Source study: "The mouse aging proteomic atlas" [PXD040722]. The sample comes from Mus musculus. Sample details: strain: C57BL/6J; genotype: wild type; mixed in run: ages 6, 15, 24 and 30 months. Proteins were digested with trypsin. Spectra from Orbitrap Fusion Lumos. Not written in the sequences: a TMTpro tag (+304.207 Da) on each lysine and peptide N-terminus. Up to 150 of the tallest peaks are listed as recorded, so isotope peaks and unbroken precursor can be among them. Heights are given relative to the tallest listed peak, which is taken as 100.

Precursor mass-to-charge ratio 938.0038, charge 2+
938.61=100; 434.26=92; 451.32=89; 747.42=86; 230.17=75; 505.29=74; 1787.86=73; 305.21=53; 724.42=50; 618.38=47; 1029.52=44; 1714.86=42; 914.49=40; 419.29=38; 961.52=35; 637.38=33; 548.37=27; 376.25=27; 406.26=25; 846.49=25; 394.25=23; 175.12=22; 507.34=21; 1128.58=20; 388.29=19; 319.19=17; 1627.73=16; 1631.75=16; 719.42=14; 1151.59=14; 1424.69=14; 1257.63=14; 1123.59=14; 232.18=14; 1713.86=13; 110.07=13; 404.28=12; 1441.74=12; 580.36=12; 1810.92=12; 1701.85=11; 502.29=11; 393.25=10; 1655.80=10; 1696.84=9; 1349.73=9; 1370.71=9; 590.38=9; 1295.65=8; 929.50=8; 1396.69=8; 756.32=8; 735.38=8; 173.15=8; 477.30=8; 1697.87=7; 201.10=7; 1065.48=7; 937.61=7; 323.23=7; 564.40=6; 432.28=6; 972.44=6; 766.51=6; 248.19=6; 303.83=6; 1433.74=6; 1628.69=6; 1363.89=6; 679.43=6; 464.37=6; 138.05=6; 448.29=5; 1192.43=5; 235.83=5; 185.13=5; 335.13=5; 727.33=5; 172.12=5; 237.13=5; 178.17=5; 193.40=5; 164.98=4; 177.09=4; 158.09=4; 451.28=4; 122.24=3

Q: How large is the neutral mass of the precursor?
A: It is 1873.993 Da, since (m/z − 1.00728) × 2 gives that value.

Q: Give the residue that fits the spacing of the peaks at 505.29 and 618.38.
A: A residue mass of 113.08, that of leucine or isoleucine (L/I), matches the observed gap of 113.09.

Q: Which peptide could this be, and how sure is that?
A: EALEVDW[+3.9949]SGEK
Estimated confidence: 90%

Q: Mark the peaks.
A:
int AL	185.13
tag ion	305.21
a1	406.26
b1	434.26
y1	451.32
a2	477.30
b2	505.29
y2	580.36
a3	590.38
b3	618.38
y3	637.38
a4	719.42
y4	724.42
b4	747.42
b5	846.49
y5	914.49
b6	961.52
y6	1029.52
a7	1123.59
y7	1128.58
b7	1151.59
y8	1257.63
b9	1295.65
y9	1370.71
a10	1396.69
b10	1424.69
y10	1441.74

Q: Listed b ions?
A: b1, b2, b3, b4, b5, b6, b7, b9 and b10.

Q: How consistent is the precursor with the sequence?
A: Expected m/z 938.0032; deviation +0.6 ppm.